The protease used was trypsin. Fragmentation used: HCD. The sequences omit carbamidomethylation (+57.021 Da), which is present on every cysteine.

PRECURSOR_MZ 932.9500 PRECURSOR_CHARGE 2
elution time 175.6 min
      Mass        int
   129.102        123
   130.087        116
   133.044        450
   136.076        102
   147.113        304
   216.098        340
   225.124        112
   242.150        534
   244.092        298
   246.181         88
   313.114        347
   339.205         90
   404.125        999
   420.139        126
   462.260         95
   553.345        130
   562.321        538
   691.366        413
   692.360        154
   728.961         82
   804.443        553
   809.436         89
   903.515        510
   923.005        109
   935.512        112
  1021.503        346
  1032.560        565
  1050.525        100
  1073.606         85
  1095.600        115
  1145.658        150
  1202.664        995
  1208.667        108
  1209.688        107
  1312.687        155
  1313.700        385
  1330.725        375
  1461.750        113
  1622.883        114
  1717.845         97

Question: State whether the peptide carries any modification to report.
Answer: No reportable modification.

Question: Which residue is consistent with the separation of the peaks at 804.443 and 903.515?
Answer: The step is 99.072; valine (V) has residue mass 99.068 and matches it.

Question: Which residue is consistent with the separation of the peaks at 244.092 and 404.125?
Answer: Observed difference: 160.033. Matching residue: cysteine (C) with carbamidomethylation. Residue mass: 160.031.

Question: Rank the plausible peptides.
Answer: NECMQGLEVIESTNLK
Conf.: 0.90

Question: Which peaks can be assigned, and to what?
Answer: 129.102 (y1-H2O), 130.087 (y1-NH3), 133.044 (imm(C(cam))), 147.113 (y1), 216.098 (a2), 244.092 (b2), 404.125 (b3), 420.139 (internal CMQ), 562.321 (y5), 691.366 (y6), 804.443 (y7), 903.515 (y8), 1032.560 (y9), 1202.664 (y11), 1313.700 (y12-NH3), 1330.725 (y12)

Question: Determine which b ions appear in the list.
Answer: b2 and b3.

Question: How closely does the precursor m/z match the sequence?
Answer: We calculate m/z 932.9426, so the error is +7.9 ppm.